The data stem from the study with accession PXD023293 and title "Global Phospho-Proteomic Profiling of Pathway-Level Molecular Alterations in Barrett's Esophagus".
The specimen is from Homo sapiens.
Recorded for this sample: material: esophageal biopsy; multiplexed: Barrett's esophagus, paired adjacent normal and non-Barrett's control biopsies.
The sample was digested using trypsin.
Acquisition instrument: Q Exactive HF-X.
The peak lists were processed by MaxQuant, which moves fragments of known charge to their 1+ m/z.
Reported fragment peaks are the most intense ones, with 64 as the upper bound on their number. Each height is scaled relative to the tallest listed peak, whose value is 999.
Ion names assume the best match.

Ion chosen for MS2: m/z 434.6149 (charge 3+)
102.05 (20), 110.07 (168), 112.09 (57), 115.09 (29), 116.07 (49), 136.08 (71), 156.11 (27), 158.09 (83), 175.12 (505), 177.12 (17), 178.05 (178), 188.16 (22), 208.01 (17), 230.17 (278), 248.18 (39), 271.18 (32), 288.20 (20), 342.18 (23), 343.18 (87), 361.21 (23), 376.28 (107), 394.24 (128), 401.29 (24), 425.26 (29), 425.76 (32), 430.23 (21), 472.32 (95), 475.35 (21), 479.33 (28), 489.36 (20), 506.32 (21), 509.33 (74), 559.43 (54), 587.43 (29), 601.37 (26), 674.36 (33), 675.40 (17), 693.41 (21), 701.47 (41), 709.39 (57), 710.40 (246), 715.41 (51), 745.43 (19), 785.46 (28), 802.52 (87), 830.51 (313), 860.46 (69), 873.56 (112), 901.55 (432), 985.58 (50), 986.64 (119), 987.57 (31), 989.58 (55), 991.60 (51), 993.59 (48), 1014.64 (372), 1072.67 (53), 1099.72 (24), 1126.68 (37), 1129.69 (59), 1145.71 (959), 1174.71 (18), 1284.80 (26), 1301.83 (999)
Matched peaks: 102.05: imm(E); 112.09: imm(R-NH3); 158.09: y1-NH3; 175.12: y1; 230.17: cleaved tag; 271.18: y2-NH3; 288.20: y2; 401.29: y3; 472.32: y4; 559.43: a1; 587.43: b1; 601.37: y5; 701.47: b2; 715.41: y6; 802.52: a3; 830.51: b3; 873.56: a4; 901.55: b4; 986.64: a5; 1014.64: b5; 1301.83: p
Match: (+229.16)-K(+229.16)NEALIR
ID confidence: 0.99
Formula: C52[13C]8H106N14[15N]2O15
Bonds covered: 6 of 6
Species: Homo sapiens
Residues the ladder does not order: none